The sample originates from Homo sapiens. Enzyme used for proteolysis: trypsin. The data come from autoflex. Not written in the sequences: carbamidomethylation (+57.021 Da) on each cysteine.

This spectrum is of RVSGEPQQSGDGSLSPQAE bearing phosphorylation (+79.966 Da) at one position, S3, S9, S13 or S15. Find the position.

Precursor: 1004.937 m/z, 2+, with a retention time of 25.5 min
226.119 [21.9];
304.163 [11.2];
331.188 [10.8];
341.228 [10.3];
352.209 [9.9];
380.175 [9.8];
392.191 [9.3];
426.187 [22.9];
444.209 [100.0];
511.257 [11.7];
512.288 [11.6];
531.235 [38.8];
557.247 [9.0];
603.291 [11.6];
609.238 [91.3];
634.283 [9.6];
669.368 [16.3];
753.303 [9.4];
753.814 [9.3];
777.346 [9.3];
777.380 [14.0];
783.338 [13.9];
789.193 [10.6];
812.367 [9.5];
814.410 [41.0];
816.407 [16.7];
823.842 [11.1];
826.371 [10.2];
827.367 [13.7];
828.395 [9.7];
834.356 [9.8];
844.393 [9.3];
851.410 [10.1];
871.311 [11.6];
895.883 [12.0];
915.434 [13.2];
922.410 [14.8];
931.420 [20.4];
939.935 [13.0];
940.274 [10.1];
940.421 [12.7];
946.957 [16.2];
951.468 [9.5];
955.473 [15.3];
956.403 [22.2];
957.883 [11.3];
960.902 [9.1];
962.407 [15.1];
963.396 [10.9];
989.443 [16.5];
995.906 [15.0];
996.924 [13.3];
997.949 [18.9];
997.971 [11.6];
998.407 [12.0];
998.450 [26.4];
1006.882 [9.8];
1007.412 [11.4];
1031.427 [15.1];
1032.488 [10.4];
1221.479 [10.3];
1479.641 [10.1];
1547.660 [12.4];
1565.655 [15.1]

The site is S3, and the peptide is written RVS(ph)GEPQQSGDGSLSPQAE. b5+ at 609.238, b7+ at 834.356 and b8+ at 962.407: consistent with S3, not with S9. Ion evidence (b5+ at 609.238, b8+ at 962.407 and b11+ at 1221.479) fits S3, not S13. The assignment to S3 agrees with y5+ at 531.235, b5+ at 609.238 and b8+ at 962.407, while the assignment to S15 does not.

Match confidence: near certain
Fragment assignments: 444.209 (y4+), 609.238 (b5+), 531.235 (y5+), 931.420 (b18++), 962.407 (b8+), 1031.427 (b9-H2O+), 1565.655 (b15+), 922.410 (b18-H2O++), 783.338 (b15++), 1547.660 (b15-H2O+), 895.883 (b17++), 511.257 (b5-H3PO4+), 1221.479 (b11+), 834.356 (b7+), 634.283 (b13-H3PO4++), 951.468 (b9-H3PO4+)